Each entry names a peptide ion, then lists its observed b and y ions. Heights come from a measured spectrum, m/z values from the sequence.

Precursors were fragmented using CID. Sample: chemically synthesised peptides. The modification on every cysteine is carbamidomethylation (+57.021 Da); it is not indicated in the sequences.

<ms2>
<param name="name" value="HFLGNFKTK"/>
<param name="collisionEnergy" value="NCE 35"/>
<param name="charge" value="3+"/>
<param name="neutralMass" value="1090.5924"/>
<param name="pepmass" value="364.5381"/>
<mz_values>143.071 147.113 228.124 248.160 262.166 285.135 319.187 358.679 376.255 398.219 404.240 455.240 473.251 477.774 523.324 569.283 637.367 694.388 716.352</mz_values>
<intensity_values>20 50 10 110 90 180 60 1000 120 170 230 240 150 370 150 150 20 70 50</intensity_values>
<assignment>"b2++" "y1" "b4++" "y2" "y4++" "b2" "y5++" "b6++" "y3" "b3" "y7++" "b4" "b8++" "y8++" "y4" "b5" "y5" "y6" "b6"</assignment>
</ms2>

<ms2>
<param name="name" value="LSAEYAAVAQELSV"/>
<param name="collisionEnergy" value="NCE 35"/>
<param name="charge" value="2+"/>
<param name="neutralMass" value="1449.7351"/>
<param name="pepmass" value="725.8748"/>
<mz_values>401.203 447.245 564.266 575.304 635.304 646.341 706.341 745.409 805.409 816.446 876.446 887.483 1004.505 1050.547 1133.547 1246.631</mz_values>
<intensity_values>19 38 57 113 113 1000 208 226 868 132 113 76 76 57 38 94</intensity_values>
<assignment>"b4" "y4" "b5" "y5" "b6" "y6" "b7" "y7" "b8" "y8" "b9" "y9" "b10" "y10" "b11" "b12"</assignment>
</ms2>

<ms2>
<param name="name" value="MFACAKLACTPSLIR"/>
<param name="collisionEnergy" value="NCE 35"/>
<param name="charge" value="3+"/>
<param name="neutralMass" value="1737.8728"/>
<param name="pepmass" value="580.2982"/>
<mz_values>175.119 201.147 244.663 279.116 293.190 343.713 350.153 401.287 423.729 447.222 459.247 488.319 510.184 515.789 585.372 615.355 626.288 669.804 686.420 695.371 709.316 726.346 730.889 782.888 804.423 846.450 893.437 917.487 1154.516</mz_values>
<intensity_values>10 10 20 90 60 20 50 20 20 50 30 60 40 50 100 50 10 10 80 180 20 20 1000 20 230 30 20 20 20</intensity_values>
<assignment>"y1" "y3++" "y4++" "b2" "y5++" "y6++" "b3" "y3" "y7++" "b8++" "y8++" "y4" "b4" "y9++" "y5" "y11++" "b11++" "b12++" "y6" "y12++" "b6" "b13++" "y13++" "b14++" "y14++" "y7" "b8" "y8" "b10"</assignment>
</ms2>

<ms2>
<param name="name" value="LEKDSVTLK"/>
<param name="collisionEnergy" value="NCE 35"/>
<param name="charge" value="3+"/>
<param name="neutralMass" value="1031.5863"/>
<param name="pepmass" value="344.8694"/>
<mz_values>147.113 181.126 186.118 230.660 243.134 243.632 260.197 274.176 287.148 331.690 336.682 361.245 387.206 395.737 443.748 460.313 486.256 547.345 573.288 662.372 672.356</mz_values>
<intensity_values>132 88 15 59 206 44 103 15 74 15 294 1000 88 471 29 882 29 44 44 29 59</intensity_values>
<assignment>"y1" "y3++" "b3++" "y4++" "b2" "b4++" "y2" "y5++" "b5++" "y6++" "b6++" "y3" "b7++" "y7++" "b8++" "y4" "b4" "y5" "b5" "y6" "b6"</assignment>
</ms2>

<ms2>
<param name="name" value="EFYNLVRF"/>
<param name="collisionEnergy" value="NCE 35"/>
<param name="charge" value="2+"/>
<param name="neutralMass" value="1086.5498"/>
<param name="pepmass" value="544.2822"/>
<mz_values>166.086 267.674 277.118 322.187 406.227 421.256 461.743 479.761 534.340 554.225 648.383 667.309 766.377 811.446 922.478</mz_values>
<intensity_values>200 10 50 1000 100 610 460 40 330 10 180 120 110 150 180</intensity_values>
<assignment>"y1" "y4++" "b2" "y2" "y6++" "y3" "b7++" "y7++" "y4" "b4" "y5" "b5" "b6" "y6" "b7"</assignment>
</ms2>